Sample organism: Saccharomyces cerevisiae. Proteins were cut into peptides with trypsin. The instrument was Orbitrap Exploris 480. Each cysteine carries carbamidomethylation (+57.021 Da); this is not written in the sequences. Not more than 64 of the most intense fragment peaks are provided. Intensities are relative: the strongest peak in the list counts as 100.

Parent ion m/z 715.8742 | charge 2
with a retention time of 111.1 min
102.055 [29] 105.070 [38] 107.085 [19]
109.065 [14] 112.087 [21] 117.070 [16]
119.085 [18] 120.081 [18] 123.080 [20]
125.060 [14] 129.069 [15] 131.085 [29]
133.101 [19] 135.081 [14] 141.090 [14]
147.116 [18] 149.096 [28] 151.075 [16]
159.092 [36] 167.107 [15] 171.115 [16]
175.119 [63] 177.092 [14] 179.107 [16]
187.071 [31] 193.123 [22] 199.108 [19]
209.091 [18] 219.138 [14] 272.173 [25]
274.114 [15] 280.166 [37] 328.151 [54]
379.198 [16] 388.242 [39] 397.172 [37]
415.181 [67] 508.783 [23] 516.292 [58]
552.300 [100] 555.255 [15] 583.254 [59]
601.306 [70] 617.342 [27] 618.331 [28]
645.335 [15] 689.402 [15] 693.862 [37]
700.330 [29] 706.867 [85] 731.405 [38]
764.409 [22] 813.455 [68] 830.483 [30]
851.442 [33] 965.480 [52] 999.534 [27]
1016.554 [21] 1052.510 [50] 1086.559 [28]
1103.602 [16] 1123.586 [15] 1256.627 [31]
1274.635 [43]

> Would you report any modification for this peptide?
Yes. To be listed: formylation on the N-terminus.

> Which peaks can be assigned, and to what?
175.12 = y1 +R, 388.24 = y3 +GR, 618.33 = y5 +TE, 830.48 = y7 +VI, 1016.55 = y8 +W, 508.78 = y8^2+, 1103.60 = y9 +S, 552.30 = y9^2+, 645.34 = y11^2+ +GE, 199.11 = b2 +(fo)-IG, 328.15 = b3 +E, 415.18 = b4 +S, 700.33 = b6 +WV, 1256.63 = b11, 601.31 = y5-17, 813.46 = y7-17, 999.53 = y8-17, 1086.56 = y9-17, 397.17 = b4-18, 583.25 = b5-18, 171.12 = a2, 706.87 = precursor-18^2+, 187.07 = internal GE, 102.06 = immonium E, 112.09 = immonium R-17, 159.09 = immonium W

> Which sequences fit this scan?
(fo)-IGESWVITEGRR
How sure: 90%
Close rivals: n/a

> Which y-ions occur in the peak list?
y1, y3, y5, y7, y8, y9 and y11.

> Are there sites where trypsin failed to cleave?
Missed cleavages: 1; C-terminal to R11.